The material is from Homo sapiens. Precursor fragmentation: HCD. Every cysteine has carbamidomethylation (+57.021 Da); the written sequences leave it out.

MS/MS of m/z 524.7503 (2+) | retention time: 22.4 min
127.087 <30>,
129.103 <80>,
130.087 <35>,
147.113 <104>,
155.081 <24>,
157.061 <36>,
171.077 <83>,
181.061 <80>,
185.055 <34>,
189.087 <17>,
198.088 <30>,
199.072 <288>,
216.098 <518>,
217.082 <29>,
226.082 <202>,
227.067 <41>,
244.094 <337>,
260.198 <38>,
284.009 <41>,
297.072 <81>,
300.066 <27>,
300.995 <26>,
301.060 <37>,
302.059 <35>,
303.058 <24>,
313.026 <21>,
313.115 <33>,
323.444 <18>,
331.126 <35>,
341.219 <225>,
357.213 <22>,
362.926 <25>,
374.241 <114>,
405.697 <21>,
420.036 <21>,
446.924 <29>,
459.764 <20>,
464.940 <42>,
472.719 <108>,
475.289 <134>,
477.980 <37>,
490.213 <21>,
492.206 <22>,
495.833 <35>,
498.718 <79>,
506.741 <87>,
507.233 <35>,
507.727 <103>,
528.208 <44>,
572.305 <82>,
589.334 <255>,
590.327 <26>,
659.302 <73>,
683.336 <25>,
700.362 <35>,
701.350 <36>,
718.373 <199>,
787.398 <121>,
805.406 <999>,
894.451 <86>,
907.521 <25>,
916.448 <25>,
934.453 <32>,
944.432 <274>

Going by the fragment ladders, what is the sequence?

A neutral mass of 1047.486 Da follows from the precursor at m/z 524.7503 with charge 2+.

y series, reading in from the C-terminus, initial value water plus a proton (19.018):
y1 147.113: +128.095 = K
y2 260.198: +113.085 = L/I
y3 374.241: +114.043 = N
y4 475.289: +101.048 = T
y5 589.334: +114.045 = N
y6 718.373: +129.039 = E
y7 805.406: +87.033 = S
y8 934.453: +129.047 = E
Subtracting the last y ion from MH+: 114.04 = N

b ladder (N-terminus first), start = proton (1.007):
b2 244.094: +243.087 = a gap that may be D + Q, or E + N, or G + W (this step gives no order)
b3 331.126: +87.032 = S

Peptide matched to the spectrum: NESENTNLK, computed mass 1047.483 Da. The masses do not tell L from I, so that choice is not read from the ladders.

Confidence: 99%
Assigned peaks: 805.406 -> y7, 216.098 -> a2, 244.094 -> b2, 199.072 -> int(ES-H2O), 589.334 -> y5, 226.082 -> b2-H2O, 718.373 -> y6, 475.289 -> y4, 787.398 -> y7-H2O, 374.241 -> y3, 147.113 -> y1, 572.305 -> y5-NH3, 129.103 -> y1-H2O, 227.067 -> b2-NH3, 260.198 -> y2, 701.350 -> y6-NH3, 331.126 -> b3, 130.087 -> y1-NH3, 700.362 -> y6-H2O, 313.115 -> b3-H2O, 934.453 -> y8, 217.082 -> int(ES), 916.448 -> y8-H2O, 357.213 -> y3-NH3, 189.087 -> int(ES-CO)